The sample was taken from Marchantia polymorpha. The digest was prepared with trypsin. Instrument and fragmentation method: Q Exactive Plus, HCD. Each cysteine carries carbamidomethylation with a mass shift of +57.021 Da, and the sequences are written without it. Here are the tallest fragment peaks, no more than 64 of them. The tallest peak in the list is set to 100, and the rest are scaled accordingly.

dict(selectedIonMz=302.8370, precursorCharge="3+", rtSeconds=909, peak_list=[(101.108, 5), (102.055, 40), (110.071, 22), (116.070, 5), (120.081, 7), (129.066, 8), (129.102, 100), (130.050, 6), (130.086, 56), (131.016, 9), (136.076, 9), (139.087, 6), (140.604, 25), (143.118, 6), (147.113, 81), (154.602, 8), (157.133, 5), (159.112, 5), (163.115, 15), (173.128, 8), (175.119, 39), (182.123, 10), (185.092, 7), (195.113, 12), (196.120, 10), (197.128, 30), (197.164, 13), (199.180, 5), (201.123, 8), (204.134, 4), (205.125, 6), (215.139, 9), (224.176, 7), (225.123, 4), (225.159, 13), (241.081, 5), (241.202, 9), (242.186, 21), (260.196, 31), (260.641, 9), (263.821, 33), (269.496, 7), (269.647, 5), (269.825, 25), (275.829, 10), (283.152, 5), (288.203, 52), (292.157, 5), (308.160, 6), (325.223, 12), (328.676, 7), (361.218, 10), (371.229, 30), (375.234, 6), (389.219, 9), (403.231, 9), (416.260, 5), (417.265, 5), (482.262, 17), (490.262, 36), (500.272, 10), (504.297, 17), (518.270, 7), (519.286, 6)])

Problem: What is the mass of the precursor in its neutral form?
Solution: Take the m/z, subtract 1.00728, multiply what remains by 3, and you get 905.489 Da.

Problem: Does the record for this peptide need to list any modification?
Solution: Yes, it carries oxidation on M3.

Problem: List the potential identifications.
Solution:
1) KLM(+15.99)EEIK (highly likely, 95%)

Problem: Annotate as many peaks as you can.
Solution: 129.102 (y1-H2O) | 147.113 (y1) | 130.086 (y1-NH3) | 102.055 (immonium E) | 260.196 (y2) | 371.229 (y3-H2O) | 242.186 (b2) | 225.159 (b2-NH3) | 195.113 (b3^2+) | 325.223 (b3-CH4SO) | 500.272 (y4-H2O) | 389.219 (b3) | 518.270 (b4) | 224.176 (b2-H2O) | 101.108 (a1)

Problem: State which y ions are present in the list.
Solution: y1 and y2.

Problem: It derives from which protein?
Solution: Clp R domain-containing protein (AXG93_2584s1030, A0A176VGI2), residues 564 to 570 (other genes whose proteins hold it: 1).